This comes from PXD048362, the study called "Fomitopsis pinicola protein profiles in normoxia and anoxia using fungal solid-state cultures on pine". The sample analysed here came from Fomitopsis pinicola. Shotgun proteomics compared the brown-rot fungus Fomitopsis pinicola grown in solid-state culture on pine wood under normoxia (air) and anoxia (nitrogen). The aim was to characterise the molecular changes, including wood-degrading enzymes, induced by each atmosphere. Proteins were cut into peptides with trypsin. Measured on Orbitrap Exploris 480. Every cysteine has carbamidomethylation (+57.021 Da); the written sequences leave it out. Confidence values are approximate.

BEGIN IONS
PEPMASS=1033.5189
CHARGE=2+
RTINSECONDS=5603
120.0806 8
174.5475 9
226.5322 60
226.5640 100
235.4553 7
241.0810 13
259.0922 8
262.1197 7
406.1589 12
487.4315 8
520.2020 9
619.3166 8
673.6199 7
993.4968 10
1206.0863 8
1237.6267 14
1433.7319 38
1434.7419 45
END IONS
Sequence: (+42.01)-SEFNIPVPFPEKVDYSR (0.90)
Mods: acetylation on the N-terminus | Molecular formula: C96H140N22O29 | Theoretical neutral mass: 2065.0157 Da | Matched intensity: 45% | Bond coverage: 6 of 16 | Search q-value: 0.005 | Neutral mass: 2065.023 Da | Residues whose order the peaks leave open: S1-E2, P6-V7, P8-F9, P10-R17
Ion assignments: imm(F) at 120.0806; b2-H2O at 241.0810; b2 at 259.0922; b3 at 406.1589; b4 at 520.2020; y10²⁺ at 619.3166; y8 at 993.4968; y10 at 1237.6267; y12 at 1433.7319; y12 isotope at 1434.7419